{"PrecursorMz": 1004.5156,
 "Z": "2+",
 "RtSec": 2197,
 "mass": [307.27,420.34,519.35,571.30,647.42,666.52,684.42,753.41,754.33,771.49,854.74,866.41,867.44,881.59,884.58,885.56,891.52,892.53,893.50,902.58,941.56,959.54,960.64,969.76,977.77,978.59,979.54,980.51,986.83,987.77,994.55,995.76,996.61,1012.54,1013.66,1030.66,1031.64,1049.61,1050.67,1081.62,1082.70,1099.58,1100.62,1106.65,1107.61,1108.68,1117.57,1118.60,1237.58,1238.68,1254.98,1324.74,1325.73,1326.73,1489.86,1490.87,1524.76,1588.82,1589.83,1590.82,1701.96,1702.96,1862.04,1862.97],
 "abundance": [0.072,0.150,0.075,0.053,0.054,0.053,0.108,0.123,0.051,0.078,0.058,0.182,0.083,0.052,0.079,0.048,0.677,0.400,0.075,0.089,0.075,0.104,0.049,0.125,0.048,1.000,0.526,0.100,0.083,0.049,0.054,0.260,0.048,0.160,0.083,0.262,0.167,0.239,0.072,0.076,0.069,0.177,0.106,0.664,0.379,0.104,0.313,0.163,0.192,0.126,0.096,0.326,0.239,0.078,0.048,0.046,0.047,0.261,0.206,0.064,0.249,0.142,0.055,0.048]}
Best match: GLIEASLSMGASPFQVIC[+57.0215]K - 99%
Modifications: carbamidomethylation on C18
Elemental formula: C88H146N22O27S2
Mass error: -0.1 ppm
Measured neutral mass: 2007.017 Da
Order not shown by the fragments: G1-A5, P13-F14
Assignments: 978.59 y8, 891.52 y7, 1106.65 y10, 979.54 y8 13C, 892.53 y7 13C, 1107.61 y10 13C, 1324.74 y12, 1117.57 b12, 1030.66 b11, 1588.82 b16, 995.76 parent-H2O^2, 1701.96 b17, 1049.61 y9, 1325.73 y12 13C, 1589.83 b16 13C, 1237.58 y11, 1099.58 b12-H2O, 1118.60 b12 13C, 1012.54 b11-H2O, 420.34 y3, 1702.96 b17 13C, 1238.68 y11 13C, 753.41 b8-H2O, 684.42 b7, 1100.62 b12-H2O 13C, 959.54 b10, 902.58 b9, 1013.66 b11-H2O 13C, 884.58 b9-H2O, 771.49 b8, 519.35 y4, 941.56 b10-H2O, 307.27 y2, 1050.67 y9 13C, 1862.04 b18, 647.42 y5, 571.30 b6, 666.52 b7-H2O, 754.33 b8-H2O 13C, 1862.97 b18 13C, 885.56 b9-H2O 13C, 1489.86 b15, 1524.76 y14, 1490.87 b15 13C

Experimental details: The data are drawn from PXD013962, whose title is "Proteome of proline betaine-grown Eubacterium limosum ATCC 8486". Sample organism: Eubacterium limosum. Anaerobic cultures harvested at OD600 0.45; cryogrinding, RIPA and urea/thiourea lysis, TCA precipitation, trypsin digestion; 2D LC (high-pH C18, 8 fractions, then low-pH C18) on Orbitrap Fusion with CID/ETD ion-trap MS2. The digesting enzyme was trypsin. The instrument used was Orbitrap Fusion. The fragment scans are low resolution (about ±0.5 m/z).